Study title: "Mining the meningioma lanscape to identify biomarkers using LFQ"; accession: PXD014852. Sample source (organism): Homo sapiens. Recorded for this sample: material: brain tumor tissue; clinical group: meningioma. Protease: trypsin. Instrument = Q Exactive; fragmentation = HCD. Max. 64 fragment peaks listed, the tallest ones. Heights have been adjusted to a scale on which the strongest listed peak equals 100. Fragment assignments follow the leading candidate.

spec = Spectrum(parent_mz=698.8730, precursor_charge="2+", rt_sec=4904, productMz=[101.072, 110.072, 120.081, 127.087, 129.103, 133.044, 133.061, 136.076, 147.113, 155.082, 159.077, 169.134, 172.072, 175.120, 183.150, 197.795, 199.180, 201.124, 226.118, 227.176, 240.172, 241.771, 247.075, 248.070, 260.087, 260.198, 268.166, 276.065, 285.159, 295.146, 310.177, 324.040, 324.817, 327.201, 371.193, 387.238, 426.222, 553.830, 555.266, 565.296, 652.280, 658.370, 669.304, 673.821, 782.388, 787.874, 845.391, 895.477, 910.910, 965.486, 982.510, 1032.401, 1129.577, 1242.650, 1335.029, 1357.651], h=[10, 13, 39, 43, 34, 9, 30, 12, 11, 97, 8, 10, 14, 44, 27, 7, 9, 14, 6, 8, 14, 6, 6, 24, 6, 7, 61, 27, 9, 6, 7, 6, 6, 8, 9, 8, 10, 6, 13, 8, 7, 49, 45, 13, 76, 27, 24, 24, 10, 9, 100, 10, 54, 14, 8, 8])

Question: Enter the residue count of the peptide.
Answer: Residues: 12.

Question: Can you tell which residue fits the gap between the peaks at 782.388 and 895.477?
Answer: Observed difference: 113.089. Matching residue: leucine or isoleucine (L/I). Residue mass: 113.084.

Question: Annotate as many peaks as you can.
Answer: {"y1": 175.120, "y3": 426.222, "y4": 555.266, "y5": 669.304, "y6": 782.388, "y7": 895.477, "y8": 982.510, "y9": 1129.577, "y9(2+)": 565.296, "y10": 1242.650, "b2": 155.082, "b3": 268.166, "y5-NH3": 652.280, "y8-NH3": 965.486, "a2": 127.087, "a3": 240.172, "int(LL-CO)": 199.180, "int(SL)": 201.124, "int(LL)": 227.176, "imm H": 110.072, "imm F": 120.081}

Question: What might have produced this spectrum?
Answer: GPLFSLLNENHR
Certainty: 0.99